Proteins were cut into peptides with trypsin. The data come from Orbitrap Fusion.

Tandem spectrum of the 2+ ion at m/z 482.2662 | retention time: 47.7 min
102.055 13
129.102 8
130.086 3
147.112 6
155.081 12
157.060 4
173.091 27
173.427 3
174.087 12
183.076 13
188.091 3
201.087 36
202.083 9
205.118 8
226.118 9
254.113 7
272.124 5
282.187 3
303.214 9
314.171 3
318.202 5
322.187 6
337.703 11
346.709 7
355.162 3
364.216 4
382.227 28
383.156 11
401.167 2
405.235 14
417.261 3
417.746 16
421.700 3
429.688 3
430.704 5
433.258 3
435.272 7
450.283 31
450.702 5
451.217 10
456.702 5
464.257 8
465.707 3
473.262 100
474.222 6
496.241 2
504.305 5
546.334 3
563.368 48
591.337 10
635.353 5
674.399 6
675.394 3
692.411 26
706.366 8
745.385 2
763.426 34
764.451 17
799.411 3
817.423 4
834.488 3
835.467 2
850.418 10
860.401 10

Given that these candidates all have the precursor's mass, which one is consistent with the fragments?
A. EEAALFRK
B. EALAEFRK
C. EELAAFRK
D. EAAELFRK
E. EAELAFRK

D, that is, EAAELFRK. b and y ions matched to peaks: 9 for A, 9 for B, 6 for C, 14 for D and 8 for E.

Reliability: confident
Ion assignments: 102.06 a1; 129.10 y1-H2O; 130.09 y1-NH3; 147.11 y1; 173.09 a2; 183.08 b2-H2O; 201.09 b2; 254.11 b3-H2O; 272.12 b3; 282.19 y4++; 303.21 y2; 314.17 internal-AEL; 337.70 y5-H2O++; 346.71 y5++; 382.23 y6++; 383.16 b4-H2O; 401.17 b4; 417.26 internal-LFR; 417.75 y7++; 433.26 y3-NH3; 450.28 y3; 473.26 parent-H2O++; 496.24 b5-H2O; 563.37 y4; 674.40 y5-H2O; 692.41 y5; 799.41 b7-H2O; 817.42 b7; 834.49 y7